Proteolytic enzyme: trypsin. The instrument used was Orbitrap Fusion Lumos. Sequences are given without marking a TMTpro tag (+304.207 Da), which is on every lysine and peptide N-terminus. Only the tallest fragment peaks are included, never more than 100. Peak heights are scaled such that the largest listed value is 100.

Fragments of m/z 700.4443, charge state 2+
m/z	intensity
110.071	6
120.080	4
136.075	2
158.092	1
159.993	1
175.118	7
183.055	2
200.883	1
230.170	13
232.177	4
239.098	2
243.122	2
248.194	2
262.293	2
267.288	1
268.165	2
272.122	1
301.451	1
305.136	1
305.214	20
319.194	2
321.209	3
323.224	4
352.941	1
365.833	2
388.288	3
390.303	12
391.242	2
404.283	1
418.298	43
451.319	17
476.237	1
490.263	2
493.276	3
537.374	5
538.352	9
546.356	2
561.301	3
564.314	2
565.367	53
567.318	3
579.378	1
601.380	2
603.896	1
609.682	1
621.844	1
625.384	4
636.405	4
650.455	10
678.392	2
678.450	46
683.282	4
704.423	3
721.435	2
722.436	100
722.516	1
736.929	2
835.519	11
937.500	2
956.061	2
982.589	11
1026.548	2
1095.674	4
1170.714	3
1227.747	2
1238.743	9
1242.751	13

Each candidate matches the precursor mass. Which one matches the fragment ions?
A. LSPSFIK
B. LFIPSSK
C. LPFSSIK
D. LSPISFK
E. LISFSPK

B (LFIPSSK). Looking at matched b and y ions, we get 3 for A, 9 for B, 3 for C, 3 for D and 3 for E.

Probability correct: 98%
Interpreted peaks:
  722.436 y4
  565.367 b2
  678.450 b3
  418.298 b1
  305.214 intact tag
  451.319 y1
  390.303 a1
  835.519 y5
  982.589 y6
  650.455 a3
  538.352 y2
  537.374 a2
  120.080 imm. F
  625.384 y3
  704.423 y4-H2O
  272.122 internal PSS